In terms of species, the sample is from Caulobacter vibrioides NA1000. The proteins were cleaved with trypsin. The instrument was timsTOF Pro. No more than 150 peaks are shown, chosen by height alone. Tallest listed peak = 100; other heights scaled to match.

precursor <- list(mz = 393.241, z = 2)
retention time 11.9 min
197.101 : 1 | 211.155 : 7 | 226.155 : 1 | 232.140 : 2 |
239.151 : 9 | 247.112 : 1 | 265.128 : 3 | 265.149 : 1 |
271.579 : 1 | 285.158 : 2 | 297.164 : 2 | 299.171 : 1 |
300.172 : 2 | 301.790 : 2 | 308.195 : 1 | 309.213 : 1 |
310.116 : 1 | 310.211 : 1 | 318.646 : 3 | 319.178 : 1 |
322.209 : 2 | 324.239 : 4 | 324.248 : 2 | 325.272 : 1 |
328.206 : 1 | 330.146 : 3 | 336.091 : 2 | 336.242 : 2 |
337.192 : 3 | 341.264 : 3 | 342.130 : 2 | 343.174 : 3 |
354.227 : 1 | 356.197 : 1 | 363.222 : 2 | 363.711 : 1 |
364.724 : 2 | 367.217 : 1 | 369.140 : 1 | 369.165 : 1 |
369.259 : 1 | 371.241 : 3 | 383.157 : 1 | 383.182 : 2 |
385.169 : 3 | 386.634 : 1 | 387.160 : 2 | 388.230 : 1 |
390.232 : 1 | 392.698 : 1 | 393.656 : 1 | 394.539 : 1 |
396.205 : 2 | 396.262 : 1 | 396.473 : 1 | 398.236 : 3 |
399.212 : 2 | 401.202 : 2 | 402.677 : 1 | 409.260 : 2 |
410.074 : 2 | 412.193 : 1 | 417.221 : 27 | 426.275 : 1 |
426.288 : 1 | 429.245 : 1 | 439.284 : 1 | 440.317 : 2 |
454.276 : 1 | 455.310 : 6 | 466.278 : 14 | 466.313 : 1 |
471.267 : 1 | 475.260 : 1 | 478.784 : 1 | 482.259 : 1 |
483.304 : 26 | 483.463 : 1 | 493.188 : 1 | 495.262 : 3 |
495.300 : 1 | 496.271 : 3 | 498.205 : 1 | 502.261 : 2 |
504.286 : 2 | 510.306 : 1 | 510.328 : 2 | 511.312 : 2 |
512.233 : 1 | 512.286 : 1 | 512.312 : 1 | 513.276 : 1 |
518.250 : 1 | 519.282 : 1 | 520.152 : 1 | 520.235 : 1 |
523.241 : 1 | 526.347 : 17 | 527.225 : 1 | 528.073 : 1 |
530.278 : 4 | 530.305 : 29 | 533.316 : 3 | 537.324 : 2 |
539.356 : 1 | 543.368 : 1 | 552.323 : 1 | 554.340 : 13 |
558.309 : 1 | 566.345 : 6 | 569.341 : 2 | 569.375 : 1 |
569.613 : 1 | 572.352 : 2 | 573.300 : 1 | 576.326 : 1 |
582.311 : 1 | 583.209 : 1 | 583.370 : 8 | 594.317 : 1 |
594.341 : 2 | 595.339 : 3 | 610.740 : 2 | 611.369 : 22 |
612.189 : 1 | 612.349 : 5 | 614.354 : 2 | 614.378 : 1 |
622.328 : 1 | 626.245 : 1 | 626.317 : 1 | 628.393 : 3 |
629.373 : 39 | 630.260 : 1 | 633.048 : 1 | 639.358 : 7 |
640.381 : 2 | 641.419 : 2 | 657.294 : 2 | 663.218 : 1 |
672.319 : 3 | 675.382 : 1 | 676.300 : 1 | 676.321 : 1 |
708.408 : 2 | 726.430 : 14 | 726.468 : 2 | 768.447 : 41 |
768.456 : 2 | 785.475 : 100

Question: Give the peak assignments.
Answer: 785.475 [precursor]; 629.373 [y6]; 530.305 [y5]; 417.221 [y4]; 483.304 [b5]; 611.369 [b6]; 466.278 [b5-NH3]; 239.151 [b2-NH3]; 583.370 [a6]; 455.310 [a5]; 612.349 [y6-NH3]; 343.174 [y3-NH3]; 341.264 [a3]; 594.341 [b6-NH3]; 399.212 [y4-H2O]; 409.260 [b4-NH3]; 369.259 [b3]; 513.276 [y5-NH3]

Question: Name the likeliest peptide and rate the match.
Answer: RVLGGQR
Probability correct: 0.99
Lower-ranked matches: -

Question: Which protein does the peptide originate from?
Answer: NADP+-dependent gamma-glutamyl-gamma-aminobutyraldehyde dehydrogenase (CCNA_03243, A0A0H3CB65), residues 368 to 374.

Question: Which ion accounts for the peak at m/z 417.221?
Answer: m/z 417.221 represents y4, namely the last 4 residues (GGQR), charge 1+.

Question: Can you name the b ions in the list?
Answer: b3, b5 and b6.